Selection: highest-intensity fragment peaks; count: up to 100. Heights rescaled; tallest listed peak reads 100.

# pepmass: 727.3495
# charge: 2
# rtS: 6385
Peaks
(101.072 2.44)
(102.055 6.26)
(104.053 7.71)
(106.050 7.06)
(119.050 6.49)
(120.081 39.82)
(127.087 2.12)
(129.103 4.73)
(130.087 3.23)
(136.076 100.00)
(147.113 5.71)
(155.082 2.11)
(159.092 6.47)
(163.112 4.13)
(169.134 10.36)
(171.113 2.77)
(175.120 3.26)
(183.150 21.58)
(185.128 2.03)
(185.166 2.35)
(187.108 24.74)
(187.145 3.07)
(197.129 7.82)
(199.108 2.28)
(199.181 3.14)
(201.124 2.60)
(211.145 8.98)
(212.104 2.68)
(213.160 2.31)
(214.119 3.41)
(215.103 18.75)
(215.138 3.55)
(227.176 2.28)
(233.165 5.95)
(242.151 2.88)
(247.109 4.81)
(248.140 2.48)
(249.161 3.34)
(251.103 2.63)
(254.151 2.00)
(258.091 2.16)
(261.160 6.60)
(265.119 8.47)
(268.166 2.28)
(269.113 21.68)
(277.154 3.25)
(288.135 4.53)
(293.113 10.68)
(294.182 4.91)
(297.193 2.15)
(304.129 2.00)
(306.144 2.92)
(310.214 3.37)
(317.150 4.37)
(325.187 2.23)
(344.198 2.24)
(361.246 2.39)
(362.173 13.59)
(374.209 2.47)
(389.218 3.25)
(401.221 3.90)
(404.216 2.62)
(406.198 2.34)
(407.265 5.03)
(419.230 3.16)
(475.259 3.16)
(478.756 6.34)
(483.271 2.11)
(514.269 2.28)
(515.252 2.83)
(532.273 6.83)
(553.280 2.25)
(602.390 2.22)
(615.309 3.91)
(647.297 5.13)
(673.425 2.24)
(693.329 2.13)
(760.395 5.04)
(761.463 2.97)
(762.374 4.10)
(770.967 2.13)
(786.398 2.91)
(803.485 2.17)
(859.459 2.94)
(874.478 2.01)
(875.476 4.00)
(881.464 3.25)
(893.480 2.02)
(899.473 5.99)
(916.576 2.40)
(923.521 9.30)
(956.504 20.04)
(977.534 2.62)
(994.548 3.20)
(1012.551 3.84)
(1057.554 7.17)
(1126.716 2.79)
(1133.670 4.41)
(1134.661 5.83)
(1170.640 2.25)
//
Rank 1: DVFLGTFLYEYS
Confidence: 99%
Mods: none; Theoretical neutral mass: 1452.6813 Da; Precursor error: +2.2 ppm; Intensity explained: 50%; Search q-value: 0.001; Protein's organism: Mus musculus; Specificity: one end was not made by the enzyme; Order not fixed by the main ion series: D1-V2, T6-L8, Y9-E10
Annotated peaks:
102.06  imm(E)
106.05  y1
120.08  imm(F)
136.08  imm(Y)
171.11  internal LG
187.11  a2
215.10  b2
233.17  internal FL-CO
249.16  internal LY-CO
251.10  y2-H2O
261.16  internal FL
265.12  internal YE-CO
269.11  y2
277.15  internal LY
288.14  internal GTF-H2O
293.11  internal YE
306.14  internal GTF
362.17  b3
406.20  internal LYE
419.23  internal FLGT
475.26  b4
514.27  b5-H2O
532.27  b5
615.31  b6-H2O
875.48  b8-H2O
893.48  b8

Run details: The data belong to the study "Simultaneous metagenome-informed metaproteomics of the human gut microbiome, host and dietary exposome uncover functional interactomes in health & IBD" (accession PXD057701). Organisms in this study: Homo sapiens and Mus musculus. Enzyme: trypsin. Fragment ions were generated by HCD.